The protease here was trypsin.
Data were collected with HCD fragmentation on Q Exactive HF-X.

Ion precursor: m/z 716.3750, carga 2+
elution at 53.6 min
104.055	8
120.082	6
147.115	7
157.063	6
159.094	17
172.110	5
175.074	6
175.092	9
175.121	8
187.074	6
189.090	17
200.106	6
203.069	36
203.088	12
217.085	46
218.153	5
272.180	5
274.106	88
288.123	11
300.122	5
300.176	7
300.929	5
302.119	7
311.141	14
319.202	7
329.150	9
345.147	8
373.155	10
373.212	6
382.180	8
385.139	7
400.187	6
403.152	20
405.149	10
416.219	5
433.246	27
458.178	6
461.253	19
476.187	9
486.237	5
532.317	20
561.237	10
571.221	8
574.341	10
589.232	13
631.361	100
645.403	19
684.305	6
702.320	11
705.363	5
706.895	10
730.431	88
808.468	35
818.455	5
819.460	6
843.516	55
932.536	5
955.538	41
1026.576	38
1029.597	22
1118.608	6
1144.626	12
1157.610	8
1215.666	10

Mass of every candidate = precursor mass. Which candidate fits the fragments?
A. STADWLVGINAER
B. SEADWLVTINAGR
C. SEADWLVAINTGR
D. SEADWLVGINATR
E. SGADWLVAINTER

D - SEADWLVGINATR. The counts of b and y ions that match are 3 for A, 12 for B, 12 for C, 14 for D and 1 for E.

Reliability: 0.99
What each peak is: 175.121 y1, 461.253 y4, 574.341 y5, 631.361 y6, 730.431 y7, 843.516 y8, 1029.597 y9, 1144.626 y10, 1215.666 y11, 217.085 b2, 288.123 b3, 403.152 b4, 589.232 b5, 702.320 b6, 385.139 b4-H2O, 571.221 b5-H2O, 684.305 b6-H2O, 189.090 a2, 561.237 a5, 187.074 internal AD, 272.180 internal WL-CO, 300.176 internal WL, 302.119 internal DW, 373.155 internal ADW, 159.094 Imm-W